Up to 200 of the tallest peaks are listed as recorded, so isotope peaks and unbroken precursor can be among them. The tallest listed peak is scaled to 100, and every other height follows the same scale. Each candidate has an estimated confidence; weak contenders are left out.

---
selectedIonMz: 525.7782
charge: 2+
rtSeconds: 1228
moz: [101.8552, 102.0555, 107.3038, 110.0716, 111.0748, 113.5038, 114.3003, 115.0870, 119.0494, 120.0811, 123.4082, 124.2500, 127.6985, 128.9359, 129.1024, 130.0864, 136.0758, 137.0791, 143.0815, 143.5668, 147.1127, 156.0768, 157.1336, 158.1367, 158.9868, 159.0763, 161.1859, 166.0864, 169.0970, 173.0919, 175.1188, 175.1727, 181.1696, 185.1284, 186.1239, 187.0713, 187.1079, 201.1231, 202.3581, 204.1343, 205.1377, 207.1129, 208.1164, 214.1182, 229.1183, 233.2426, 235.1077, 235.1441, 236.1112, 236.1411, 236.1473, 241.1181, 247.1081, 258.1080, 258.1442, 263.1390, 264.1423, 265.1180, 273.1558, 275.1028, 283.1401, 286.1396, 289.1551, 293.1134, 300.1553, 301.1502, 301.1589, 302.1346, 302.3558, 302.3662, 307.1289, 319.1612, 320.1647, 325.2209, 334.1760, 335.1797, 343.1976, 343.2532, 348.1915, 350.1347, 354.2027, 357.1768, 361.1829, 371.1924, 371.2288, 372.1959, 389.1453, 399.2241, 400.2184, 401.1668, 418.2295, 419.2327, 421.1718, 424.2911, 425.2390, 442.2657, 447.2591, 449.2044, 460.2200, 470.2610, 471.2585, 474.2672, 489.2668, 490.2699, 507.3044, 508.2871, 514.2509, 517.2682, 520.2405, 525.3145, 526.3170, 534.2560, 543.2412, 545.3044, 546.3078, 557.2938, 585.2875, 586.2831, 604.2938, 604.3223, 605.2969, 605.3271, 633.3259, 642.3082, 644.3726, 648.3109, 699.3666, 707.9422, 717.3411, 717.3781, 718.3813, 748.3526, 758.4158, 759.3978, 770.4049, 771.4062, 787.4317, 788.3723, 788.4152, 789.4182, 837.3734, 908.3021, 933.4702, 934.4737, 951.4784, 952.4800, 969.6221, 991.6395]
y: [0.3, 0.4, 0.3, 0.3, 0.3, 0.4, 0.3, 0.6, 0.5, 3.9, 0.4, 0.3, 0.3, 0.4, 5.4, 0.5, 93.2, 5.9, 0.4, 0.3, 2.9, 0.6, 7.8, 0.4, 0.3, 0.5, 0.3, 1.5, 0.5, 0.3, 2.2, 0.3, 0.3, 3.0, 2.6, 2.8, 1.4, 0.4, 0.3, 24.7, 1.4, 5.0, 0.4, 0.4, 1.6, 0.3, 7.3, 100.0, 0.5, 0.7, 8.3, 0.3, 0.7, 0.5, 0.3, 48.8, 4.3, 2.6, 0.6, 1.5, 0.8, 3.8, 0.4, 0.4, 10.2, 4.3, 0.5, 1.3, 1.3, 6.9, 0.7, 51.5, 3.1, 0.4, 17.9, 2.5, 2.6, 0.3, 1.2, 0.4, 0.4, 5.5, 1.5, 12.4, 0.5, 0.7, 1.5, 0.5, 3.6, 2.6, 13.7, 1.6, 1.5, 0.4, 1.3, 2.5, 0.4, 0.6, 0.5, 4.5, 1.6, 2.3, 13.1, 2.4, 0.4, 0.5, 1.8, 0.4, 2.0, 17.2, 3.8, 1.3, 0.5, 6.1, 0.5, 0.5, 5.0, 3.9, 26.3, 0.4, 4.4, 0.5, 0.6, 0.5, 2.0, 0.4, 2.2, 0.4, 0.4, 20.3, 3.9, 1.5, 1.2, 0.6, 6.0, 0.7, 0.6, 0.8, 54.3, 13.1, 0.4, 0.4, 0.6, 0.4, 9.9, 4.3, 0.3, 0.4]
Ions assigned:
147.1127,y1 +K
204.1343,y2 +G
319.1612,y3 +N(deam)
418.2295,y4 +V
489.2668,y5 +A
604.2938,y6 +D
717.3781,y7 +I
788.4152,y8 +A
951.4784,y9 +Y
263.1390,b2 +VY
334.1760,b3 +A
447.2591,b4 +I
633.3259,b6 +DA
129.1024,y1-H2O
130.0864,y1-NH3
186.1239,y2-H2O
187.1079,y2-NH3
301.1502,y3-H2O
302.1346,y3-NH3
400.2184,y4-H2O
586.2831,y6-H2O
699.3666,y7-H2O
770.4049,y8-H2O
933.4702,y9-H2O
235.1441,a2
605.3271,a6
517.2682,precursor-NH3++
157.1336,AI-CO internal
159.0763,DA-CO internal
185.1284,AI internal
187.0713,DA internal
201.1231,ID-CO internal
207.1129,YA-CO internal
229.1183,ID internal
235.1077,YA internal
286.1396,DAV internal
300.1553,AID internal
348.1915,YAI internal
371.1924,AIDA internal
399.2241,IDAV internal
401.1668,DAVN(deam) internal
136.0758,imm Y
137.0791,imm Y M+1
158.1367,AI-CO internal M+1
205.1377,y2 M+1
208.1164,YA-CO internal M+1
236.1112,YA internal M+1
236.1473,a2 M+1
264.1423,b2 M+1
301.1589,AID internal M+1
320.1647,y3 M+1
335.1797,b3 M+1
372.1959,AIDA internal M+1
419.2327,y4 M+1
490.2699,y5 M+1
605.2969,y6 M+1
718.3813,y7 M+1
771.4062,y8-H2O M+1
789.4182,y8 M+1
934.4737,y9-H2O M+1
952.4800,y9 M+1
Suggested sequence: VYAIDAVN(deam)GK
Chance of being right: 0.99
PTMs: deamidation on N8 | Molecular formula: C47H75N11O16 | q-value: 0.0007 | Protein's organism: Legionella pneumophila | Stretches of unproven order: none

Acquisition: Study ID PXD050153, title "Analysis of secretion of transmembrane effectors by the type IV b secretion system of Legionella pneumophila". This one is from Legionella pneumophila. Proteins were subjected to digestion with trypsin. MS instrument: Q Exactive | fragmentation: HCD.